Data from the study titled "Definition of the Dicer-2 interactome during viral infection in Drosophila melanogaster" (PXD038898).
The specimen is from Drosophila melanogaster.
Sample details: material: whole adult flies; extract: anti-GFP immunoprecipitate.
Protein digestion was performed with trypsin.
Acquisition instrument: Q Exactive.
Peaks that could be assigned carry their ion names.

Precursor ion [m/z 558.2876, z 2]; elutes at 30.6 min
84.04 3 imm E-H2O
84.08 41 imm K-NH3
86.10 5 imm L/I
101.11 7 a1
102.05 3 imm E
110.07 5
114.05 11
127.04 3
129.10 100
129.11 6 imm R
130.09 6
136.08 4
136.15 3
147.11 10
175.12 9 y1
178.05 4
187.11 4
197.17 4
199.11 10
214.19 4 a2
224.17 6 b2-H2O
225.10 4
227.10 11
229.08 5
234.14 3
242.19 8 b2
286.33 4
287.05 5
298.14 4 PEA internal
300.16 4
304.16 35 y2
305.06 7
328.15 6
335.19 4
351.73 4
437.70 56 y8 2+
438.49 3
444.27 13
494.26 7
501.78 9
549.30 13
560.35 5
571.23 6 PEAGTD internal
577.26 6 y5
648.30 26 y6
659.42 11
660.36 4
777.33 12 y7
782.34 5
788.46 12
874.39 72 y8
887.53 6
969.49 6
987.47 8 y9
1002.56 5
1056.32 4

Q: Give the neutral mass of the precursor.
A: Taking the proton mass 1.00728 off the m/z and then multiplying by 2 gives 1114.561 Da.

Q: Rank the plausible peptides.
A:
- KLPEAGTDER (0.99)